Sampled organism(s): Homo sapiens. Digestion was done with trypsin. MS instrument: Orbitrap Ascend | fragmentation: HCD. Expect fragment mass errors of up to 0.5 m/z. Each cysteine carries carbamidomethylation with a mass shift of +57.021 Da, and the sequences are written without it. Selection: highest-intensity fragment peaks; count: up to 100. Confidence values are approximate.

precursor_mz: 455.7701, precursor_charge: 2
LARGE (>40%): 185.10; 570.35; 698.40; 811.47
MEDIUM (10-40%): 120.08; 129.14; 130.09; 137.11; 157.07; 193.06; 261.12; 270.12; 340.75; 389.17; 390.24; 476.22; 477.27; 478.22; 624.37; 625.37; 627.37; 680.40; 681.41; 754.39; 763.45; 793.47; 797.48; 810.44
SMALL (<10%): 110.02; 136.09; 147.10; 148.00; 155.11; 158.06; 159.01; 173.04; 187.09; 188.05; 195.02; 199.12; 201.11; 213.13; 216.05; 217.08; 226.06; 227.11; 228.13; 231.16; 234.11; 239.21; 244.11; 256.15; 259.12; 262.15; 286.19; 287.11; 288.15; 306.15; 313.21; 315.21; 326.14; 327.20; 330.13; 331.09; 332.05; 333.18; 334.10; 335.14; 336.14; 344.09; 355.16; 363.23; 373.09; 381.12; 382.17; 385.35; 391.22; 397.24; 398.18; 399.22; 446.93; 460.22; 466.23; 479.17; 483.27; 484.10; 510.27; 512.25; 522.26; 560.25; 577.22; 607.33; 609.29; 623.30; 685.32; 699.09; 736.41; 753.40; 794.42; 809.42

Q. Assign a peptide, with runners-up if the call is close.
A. LVQSQVAR(+10)
Probability: 99%

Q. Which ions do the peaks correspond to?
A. 185.10 (y1+), 213.13 (b2+), 256.15 (y2+), 313.21 (a3+), 355.16 (y3+), 466.23 (y4-NH3+), 483.27 (y4+), 570.35 (y5+), 627.37 (a6+), 680.40 (y6-H2O+), 681.41 (y6-NH3+), 698.40 (y6+), 797.48 (y7+)

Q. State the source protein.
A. Lipase maturation factor 2 (LMF2, Q9BU23), residues 539 to 546.

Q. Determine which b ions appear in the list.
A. b2.

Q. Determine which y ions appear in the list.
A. y1, y2, y3, y4, y5, y6 and y7.

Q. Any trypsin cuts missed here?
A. No missed cleavages.